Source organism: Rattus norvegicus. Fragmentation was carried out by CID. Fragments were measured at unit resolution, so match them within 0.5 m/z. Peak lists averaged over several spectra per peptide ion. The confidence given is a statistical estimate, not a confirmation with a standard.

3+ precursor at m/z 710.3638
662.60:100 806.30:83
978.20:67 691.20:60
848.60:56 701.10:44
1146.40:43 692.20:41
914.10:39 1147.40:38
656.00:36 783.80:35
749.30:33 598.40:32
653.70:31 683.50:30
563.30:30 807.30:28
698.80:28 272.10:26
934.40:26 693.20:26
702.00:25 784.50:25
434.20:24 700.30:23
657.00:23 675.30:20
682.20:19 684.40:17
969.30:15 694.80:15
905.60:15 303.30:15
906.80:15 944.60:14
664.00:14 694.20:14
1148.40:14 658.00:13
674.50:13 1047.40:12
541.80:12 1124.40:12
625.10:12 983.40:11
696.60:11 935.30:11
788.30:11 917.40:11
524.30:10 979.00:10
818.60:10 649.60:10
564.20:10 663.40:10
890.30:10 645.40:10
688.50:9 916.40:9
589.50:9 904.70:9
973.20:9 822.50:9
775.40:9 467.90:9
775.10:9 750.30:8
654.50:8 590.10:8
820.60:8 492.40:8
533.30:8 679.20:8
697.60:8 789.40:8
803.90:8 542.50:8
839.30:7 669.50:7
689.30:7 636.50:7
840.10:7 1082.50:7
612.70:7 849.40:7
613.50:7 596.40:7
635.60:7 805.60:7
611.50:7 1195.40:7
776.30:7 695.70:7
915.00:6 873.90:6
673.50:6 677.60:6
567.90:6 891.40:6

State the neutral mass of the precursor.
Take the m/z, subtract 1.00728, multiply what remains by 3, and you get 2128.070 Da.

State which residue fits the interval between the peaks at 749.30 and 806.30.
The gap is 57.00, which matches glycine (G), residue mass 57.02.

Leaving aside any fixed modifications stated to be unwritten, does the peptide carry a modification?
No, nothing to report.

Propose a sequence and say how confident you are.
KNGAVQAGSAVVLQGGEEMQR, probability 99%

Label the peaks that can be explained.
303.30 y(2), 434.20 y(3), 563.30 y(4), 749.30 y(6), 806.30 y(7), 934.40 y(8), 467.90 y(8)(2+), 1047.40 y(9), 524.30 y(9)(2+), 1146.40 y(10), 492.40 b(11)(2+), 1082.50 b(12), 541.80 b(12)(2+), 662.60 b(14)(2+), 691.20 b(15)(2+), 783.80 b(17)(2+), 848.60 b(18)(2+), 914.10 b(19)(2+), 978.20 b(20)(2+), 675.30 y(5)-NH3, 788.30 y(7)-H2O, 916.40 y(8)-H2O, 917.40 y(8)-NH3, 589.50 b(13)-H2O(2+), 598.40 b(13)(2+) or b(6), 564.20 y(4) 13C, 750.30 y(6) 13C, 807.30 y(7) 13C, 935.30 y(8) 13C, 1147.40 y(10) 13C

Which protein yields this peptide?
Xaa-Pro dipeptidase (Pepd, Q5I0D7), residues 36 to 56.

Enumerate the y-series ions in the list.
y2, y3, y4, y6, y7, y8, y9 and y10.

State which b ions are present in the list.
b11, b12, b14, b15, b17, b18, b19 and b20.

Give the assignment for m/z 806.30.
m/z 806.30 = y(7); the last 7 residues (GGEEMQR), charge 1+.